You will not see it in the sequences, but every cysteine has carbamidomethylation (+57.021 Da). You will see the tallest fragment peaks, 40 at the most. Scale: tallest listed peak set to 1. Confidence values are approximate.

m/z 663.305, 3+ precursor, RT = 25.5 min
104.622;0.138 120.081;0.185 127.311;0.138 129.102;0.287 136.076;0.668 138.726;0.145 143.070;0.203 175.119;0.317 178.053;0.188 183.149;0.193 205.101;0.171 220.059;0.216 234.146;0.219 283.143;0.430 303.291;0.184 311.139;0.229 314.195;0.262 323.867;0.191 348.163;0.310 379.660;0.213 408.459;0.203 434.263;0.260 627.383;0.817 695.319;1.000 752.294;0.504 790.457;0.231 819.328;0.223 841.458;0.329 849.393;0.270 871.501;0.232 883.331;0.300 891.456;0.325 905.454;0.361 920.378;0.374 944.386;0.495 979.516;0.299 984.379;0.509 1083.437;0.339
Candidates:
* KAM[+15.9949]GYQPLVTMDDAM[+15.9949]ER - high
PTMs: oxidation on M3 and oxidation on M15
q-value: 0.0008
Protein match: Sterol-4-alpha-carboxylate 3-dehydrogenase, decarboxylating (NSDHL, Q15738)
Residues: 345-361
Protein's organism: Homo sapiens
Peak assignments: 695.319 = b6, 136.076 = Imm-Y, 984.379 = y8, 752.294 = y6, 920.378 = y8-CH4SO, 905.454 = b8, 1083.437 = y9, 841.458 = b8-CH4SO, 175.119 = y1, 348.163 = b6^2, 883.331 = y7, 819.328 = y7-CH4SO

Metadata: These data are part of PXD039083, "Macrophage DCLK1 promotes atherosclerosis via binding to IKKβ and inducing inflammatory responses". The specimen is from Homo sapiens. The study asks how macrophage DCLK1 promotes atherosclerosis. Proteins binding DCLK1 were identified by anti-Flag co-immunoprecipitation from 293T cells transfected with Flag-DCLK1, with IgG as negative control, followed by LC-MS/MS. Sample conditions: strain: HEK293T; material: cell lysate immunoprecipitate; genotype: Flag-DCLK1 overexpression; extract: co-immunoprecipitation. The peptides come from proteins digested with trypsin. Spectra were acquired by HCD fragmentation; the instrument was Q Exactive Plus.